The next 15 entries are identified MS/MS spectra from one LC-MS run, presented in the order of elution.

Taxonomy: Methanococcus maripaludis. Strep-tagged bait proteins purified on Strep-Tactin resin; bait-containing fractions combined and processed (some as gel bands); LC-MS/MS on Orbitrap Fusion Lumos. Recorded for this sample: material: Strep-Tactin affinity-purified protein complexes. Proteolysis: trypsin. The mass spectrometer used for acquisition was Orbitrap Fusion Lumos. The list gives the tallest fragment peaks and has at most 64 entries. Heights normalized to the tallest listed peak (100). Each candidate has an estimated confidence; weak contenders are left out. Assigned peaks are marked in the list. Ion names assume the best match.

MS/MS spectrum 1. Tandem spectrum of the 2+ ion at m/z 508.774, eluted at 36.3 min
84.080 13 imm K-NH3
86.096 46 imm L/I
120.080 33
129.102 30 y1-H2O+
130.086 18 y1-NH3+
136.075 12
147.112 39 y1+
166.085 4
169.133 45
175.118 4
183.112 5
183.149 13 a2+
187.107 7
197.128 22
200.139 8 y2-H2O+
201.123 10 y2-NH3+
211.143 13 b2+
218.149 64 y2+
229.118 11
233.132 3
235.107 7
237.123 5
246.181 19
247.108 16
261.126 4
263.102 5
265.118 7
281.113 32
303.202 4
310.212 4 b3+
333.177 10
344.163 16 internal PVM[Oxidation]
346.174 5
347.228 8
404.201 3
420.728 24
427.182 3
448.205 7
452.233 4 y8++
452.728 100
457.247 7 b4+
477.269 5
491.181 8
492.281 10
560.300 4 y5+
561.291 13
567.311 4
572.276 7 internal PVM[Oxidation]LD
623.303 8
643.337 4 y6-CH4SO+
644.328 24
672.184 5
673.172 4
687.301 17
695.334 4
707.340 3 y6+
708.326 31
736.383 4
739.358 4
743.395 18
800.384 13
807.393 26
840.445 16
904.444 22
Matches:
1) IPVM[Oxidation]LDNAK, highly likely, 95%
2) IPVM[Oxidation]LNDAK, less likely, 5%
The order of two neighbouring residues is in doubt.

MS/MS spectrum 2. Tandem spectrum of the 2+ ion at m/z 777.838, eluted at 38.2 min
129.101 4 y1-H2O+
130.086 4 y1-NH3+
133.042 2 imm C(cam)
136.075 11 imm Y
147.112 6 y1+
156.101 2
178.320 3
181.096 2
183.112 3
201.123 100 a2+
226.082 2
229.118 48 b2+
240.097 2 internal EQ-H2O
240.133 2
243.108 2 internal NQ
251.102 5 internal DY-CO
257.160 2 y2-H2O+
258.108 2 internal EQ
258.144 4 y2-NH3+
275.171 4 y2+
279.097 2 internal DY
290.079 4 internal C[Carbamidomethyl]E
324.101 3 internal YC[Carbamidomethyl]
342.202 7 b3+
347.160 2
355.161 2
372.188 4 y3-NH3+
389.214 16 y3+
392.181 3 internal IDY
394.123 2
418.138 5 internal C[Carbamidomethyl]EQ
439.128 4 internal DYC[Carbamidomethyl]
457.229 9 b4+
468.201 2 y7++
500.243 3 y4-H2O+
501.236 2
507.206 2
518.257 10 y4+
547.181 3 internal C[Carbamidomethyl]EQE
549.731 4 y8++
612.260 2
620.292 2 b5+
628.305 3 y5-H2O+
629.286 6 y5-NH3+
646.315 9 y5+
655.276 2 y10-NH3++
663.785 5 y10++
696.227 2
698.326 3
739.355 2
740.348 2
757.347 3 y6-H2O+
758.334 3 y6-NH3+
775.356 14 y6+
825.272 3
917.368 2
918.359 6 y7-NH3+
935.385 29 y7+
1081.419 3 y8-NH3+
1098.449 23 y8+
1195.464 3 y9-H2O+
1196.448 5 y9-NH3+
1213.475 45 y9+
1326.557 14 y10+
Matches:
1) DIIDYC[Carbamidomethyl]EQENQK, almost certain, 99%

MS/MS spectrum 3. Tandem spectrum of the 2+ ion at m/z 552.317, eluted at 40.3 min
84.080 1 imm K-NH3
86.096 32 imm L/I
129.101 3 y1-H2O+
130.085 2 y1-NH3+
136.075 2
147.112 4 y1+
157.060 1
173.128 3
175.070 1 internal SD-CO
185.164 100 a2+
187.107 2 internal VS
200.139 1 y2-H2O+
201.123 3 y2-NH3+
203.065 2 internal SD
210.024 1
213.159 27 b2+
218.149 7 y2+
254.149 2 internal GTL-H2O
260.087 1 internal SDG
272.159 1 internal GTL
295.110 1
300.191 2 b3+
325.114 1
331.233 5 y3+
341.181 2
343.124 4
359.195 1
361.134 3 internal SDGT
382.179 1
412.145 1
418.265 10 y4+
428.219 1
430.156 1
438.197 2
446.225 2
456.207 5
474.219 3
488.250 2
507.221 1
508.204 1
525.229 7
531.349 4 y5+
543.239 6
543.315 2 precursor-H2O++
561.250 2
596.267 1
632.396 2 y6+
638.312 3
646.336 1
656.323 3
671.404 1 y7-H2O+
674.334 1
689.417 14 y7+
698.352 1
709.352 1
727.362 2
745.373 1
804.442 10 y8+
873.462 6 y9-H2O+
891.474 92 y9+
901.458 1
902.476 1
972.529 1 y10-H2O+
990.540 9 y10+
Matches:
1) LVSDGTLSIAK, almost certain, 99%

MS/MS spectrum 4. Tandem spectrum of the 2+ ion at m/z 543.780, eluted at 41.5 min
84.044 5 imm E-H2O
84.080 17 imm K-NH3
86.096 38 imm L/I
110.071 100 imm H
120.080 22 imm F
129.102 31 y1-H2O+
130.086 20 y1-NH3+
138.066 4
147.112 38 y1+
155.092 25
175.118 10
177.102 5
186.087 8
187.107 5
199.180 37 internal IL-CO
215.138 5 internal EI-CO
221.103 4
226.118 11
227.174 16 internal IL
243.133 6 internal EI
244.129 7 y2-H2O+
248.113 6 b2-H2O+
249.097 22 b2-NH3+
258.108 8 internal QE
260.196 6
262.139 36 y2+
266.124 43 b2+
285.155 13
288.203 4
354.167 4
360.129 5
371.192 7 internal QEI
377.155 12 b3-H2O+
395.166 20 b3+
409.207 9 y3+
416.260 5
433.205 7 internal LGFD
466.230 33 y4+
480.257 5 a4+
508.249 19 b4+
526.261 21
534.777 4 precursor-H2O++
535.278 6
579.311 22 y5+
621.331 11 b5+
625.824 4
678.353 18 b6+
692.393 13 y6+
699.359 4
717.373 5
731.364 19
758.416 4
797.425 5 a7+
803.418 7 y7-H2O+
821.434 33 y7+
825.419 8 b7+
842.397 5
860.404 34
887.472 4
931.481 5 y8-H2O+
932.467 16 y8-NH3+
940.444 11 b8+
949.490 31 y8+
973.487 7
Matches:
1) HQEILGFDK, almost certain, 99%

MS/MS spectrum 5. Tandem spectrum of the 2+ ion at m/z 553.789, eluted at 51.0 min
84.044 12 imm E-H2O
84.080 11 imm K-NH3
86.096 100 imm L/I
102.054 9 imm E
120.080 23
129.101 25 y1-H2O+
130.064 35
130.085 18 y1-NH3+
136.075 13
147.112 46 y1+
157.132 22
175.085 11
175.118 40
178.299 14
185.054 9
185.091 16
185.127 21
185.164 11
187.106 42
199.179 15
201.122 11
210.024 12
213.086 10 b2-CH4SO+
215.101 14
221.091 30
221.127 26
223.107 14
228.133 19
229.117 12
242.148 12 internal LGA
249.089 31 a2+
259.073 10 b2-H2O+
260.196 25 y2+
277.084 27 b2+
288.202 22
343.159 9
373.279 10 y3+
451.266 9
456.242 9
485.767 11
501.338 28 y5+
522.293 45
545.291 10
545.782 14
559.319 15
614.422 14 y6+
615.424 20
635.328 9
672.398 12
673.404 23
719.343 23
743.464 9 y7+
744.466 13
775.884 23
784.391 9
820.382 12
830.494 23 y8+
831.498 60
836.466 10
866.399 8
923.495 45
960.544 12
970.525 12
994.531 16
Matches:
1) M[Oxidation]ESELGALIK, almost certain, 99%

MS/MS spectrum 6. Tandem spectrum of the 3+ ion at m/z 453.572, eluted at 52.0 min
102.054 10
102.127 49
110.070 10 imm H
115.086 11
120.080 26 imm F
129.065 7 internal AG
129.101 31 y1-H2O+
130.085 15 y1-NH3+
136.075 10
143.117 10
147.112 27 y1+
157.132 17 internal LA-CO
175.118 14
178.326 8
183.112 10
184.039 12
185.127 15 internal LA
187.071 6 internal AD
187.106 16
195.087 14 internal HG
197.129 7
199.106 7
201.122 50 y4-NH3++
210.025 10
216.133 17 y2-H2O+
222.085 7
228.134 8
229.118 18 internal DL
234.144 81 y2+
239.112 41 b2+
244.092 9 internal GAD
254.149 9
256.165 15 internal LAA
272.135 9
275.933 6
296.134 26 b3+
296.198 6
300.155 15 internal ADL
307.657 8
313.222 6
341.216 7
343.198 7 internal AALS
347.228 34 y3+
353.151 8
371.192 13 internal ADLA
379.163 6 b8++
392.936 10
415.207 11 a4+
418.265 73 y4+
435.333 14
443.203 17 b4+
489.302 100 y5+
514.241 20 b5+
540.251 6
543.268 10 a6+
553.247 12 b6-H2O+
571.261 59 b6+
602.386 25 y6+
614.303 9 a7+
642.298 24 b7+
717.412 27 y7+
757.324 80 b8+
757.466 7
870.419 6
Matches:
1) THGFAGADLAALSK, almost certain, 99%

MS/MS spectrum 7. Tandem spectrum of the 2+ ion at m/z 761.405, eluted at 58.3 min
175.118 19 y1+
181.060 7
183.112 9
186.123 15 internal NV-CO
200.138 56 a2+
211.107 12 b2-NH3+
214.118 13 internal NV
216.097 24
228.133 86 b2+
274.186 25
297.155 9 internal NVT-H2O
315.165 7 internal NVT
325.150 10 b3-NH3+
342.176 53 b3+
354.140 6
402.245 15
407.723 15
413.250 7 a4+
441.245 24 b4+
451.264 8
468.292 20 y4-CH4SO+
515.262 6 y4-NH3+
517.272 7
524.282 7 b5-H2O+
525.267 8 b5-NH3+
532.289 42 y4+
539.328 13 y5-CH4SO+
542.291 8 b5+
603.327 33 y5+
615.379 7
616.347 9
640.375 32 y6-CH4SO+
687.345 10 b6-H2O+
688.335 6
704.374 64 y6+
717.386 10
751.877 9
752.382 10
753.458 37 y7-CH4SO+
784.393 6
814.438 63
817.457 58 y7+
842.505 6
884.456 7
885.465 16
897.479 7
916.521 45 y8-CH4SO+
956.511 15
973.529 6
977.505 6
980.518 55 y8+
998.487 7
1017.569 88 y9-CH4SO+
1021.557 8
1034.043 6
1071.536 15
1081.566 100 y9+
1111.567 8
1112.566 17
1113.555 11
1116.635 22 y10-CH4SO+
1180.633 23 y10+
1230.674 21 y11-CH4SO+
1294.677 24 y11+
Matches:
1) NLNVTYLTAPM[Oxidation]IR, almost certain, 99%
Another precursor seems to contribute: SQLGDRLNVEVDAAPTVDLNR [z=3] - b2+ 216.097, y3+ 402.245, y4+ 517.272, y6+ 717.386, y7+ 814.438, b8+ 884.456, y9+ 956.511, y10+ 1071.536, b10+ 1112.566

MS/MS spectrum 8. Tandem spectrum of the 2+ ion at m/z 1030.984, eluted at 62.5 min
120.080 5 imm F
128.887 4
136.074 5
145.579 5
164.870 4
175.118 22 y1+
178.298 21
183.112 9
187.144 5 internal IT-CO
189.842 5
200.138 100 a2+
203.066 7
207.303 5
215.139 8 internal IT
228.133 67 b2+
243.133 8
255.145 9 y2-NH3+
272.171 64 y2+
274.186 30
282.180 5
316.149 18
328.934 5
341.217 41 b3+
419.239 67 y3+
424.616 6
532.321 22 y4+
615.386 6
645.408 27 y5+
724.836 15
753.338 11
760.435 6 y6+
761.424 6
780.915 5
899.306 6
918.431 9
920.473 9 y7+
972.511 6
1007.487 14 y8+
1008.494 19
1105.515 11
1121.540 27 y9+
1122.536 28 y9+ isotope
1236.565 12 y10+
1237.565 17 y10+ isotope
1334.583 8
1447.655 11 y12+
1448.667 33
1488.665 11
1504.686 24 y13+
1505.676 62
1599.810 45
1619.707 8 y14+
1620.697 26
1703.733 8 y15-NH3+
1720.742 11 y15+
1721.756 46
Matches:
1) NLITDGPNDNSC[Carbamidomethyl]DIIFPR, almost certain, 99%

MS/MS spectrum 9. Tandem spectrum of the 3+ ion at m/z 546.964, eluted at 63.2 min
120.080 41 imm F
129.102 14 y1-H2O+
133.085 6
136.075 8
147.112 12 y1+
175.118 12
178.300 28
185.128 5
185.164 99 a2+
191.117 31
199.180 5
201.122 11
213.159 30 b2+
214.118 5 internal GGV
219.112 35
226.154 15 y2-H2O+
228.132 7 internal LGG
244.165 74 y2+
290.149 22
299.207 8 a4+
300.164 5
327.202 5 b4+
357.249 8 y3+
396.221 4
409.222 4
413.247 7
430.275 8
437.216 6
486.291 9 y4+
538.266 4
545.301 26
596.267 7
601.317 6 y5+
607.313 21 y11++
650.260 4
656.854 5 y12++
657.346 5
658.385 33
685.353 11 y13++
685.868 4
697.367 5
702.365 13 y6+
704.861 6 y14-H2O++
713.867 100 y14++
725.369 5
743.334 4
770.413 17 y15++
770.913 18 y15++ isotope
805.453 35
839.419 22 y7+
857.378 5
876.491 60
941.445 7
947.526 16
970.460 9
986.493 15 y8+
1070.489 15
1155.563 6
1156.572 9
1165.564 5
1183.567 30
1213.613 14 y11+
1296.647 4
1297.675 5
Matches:
1) VLGGVGGLFHTDELPK, almost certain, 99%

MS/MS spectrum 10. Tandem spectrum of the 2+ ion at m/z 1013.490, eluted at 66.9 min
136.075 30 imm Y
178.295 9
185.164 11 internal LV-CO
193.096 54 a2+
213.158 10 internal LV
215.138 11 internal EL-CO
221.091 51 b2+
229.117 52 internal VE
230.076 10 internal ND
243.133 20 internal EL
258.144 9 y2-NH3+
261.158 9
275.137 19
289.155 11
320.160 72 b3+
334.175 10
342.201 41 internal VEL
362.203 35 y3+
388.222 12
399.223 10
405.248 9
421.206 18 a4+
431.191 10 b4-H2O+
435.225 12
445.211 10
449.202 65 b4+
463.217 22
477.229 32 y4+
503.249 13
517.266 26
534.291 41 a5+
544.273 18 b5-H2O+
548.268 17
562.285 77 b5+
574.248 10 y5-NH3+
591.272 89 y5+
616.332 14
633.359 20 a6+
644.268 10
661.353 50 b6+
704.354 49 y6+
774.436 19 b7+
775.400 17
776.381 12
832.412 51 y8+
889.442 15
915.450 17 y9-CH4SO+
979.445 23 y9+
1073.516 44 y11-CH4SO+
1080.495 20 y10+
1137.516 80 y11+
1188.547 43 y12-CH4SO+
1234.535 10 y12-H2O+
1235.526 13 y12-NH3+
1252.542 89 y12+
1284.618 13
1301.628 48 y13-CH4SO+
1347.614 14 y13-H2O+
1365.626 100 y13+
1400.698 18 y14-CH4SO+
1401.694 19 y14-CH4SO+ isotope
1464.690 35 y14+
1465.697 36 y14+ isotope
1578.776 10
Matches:
1) GYVELVLDGTM[Oxidation]GAINDSQK, almost certain, 99%

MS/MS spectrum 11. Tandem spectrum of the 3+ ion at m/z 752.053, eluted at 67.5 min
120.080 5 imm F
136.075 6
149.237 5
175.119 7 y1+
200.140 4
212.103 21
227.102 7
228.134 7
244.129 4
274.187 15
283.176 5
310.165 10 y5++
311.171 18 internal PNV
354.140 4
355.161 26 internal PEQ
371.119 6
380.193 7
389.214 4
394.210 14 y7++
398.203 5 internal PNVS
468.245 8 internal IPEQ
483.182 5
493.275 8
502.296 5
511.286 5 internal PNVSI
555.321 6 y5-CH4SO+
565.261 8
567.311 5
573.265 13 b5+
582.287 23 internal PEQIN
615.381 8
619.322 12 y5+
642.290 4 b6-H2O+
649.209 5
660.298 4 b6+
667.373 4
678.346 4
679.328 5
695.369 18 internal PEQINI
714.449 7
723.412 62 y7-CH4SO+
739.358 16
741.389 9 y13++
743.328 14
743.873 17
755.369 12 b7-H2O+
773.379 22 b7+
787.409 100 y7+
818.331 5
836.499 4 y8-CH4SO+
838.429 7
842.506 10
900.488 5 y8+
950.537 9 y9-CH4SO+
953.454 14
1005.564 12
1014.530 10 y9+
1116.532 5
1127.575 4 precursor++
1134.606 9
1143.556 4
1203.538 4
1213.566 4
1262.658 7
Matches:
1) FDPNVSIPEQINIPAPM[Oxidation]LSR, highly likely, 90%

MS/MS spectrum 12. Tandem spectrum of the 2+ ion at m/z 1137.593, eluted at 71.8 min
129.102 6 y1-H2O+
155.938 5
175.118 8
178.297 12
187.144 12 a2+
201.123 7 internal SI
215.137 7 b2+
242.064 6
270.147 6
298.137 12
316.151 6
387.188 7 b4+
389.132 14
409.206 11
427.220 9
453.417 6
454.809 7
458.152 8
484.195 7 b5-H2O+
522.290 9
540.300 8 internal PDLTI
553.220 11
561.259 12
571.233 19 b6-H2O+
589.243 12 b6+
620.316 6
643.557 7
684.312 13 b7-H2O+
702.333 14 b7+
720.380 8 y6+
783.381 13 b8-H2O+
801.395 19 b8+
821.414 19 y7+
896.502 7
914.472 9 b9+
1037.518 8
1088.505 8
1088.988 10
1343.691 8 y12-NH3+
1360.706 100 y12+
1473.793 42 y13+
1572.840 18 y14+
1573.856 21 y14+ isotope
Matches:
1) ITGDDSIVLPDLTITTNMVQK, highly likely, 90%

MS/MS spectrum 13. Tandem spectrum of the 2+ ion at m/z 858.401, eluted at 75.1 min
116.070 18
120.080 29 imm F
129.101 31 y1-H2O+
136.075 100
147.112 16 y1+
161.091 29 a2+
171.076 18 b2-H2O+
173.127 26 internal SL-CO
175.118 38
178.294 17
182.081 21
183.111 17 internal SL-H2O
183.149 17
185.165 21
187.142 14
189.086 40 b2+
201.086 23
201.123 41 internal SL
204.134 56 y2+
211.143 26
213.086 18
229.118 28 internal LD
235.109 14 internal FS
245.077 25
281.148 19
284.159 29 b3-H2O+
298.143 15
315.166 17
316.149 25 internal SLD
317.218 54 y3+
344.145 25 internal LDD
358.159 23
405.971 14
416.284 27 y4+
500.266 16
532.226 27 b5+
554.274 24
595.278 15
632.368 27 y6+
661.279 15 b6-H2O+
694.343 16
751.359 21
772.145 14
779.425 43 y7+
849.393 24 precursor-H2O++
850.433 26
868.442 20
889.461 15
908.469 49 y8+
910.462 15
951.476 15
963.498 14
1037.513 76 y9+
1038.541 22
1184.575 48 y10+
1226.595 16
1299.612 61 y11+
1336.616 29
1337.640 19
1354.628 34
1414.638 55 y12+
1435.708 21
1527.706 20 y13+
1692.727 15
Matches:
1) TSLDDFEEFSEVLGK, almost certain, 99%

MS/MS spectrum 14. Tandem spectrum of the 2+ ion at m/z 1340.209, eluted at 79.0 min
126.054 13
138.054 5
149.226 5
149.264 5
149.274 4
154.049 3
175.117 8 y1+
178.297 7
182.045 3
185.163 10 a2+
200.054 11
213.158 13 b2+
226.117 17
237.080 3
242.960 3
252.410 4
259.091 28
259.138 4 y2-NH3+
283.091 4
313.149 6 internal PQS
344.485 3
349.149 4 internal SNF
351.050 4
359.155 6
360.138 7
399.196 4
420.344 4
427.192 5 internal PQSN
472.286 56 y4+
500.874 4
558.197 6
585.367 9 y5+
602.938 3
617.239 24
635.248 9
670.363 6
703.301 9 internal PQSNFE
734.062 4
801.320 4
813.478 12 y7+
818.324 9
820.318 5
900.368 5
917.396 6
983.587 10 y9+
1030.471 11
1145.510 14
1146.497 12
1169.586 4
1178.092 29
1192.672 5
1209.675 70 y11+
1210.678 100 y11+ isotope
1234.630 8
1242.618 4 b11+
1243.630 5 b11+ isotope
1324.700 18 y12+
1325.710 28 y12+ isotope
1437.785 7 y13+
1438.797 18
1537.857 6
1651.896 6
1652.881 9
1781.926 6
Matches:
1) VIIPQSNFEDVIDPEGIEVIPVTR, highly likely, 90%

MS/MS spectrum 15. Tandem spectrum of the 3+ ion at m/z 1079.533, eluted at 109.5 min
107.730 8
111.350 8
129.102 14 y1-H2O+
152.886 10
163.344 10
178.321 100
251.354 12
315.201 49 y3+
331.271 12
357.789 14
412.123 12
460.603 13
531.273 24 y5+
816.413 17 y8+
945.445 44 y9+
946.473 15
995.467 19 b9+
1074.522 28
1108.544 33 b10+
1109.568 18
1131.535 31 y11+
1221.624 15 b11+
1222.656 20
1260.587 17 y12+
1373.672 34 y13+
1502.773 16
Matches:
1) KLSFSSSEEIISNVENVLESVEGEVSEPAK, highly likely, 90%